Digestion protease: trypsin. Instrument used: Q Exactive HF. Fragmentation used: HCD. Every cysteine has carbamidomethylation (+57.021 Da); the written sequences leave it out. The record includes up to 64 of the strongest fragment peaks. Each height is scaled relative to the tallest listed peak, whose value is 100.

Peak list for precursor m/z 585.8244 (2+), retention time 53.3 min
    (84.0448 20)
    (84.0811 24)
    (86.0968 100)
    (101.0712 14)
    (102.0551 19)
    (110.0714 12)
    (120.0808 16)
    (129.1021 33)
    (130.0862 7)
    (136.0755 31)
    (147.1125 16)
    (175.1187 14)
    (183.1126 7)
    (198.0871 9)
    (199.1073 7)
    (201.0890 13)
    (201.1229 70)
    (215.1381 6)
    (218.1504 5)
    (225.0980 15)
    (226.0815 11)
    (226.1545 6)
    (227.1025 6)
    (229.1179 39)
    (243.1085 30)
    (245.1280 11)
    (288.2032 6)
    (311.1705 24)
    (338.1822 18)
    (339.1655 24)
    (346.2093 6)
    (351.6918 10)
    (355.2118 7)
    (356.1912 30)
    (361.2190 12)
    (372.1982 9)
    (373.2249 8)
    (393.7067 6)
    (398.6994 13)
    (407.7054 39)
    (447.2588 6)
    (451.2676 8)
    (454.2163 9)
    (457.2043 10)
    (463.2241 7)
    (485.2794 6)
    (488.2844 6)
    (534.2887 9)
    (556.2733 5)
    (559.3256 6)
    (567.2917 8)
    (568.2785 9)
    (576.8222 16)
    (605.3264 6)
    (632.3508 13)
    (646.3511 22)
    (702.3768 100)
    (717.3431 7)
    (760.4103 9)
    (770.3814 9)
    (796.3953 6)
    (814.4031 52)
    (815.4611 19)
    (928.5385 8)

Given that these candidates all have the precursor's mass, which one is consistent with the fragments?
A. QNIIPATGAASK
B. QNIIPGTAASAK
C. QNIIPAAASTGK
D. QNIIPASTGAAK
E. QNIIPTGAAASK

Candidate D. Matched b and y ions: 9 for A, 10 for B, 9 for C, 12 for D and 9 for E.

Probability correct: 0.99
Peak identities:
y(1) 147.1125
y(2) 218.1504
y(4) 346.2093
y(5) 447.2588
y(6) 534.2887
y(7) 605.3264
y(8) 702.3768
y(8) 2+ 351.6918
y(9) 815.4611
y(10) 928.5385
b(2) 243.1085
b(3) 356.1912
y(1)-H2O 129.1021
y(1)-NH3 130.0862
y(2)-NH3 201.1229
b(2)-H2O 225.0980
b(2)-NH3 226.0815
b(3)-H2O 338.1822
b(3)-NH3 339.1655
b(4)-H2O 451.2676
a(1) 101.0712
precursor-H2O 2+ 576.8222
imm Q-NH3 84.0448
imm K-NH3 84.0811
imm L/I 86.0968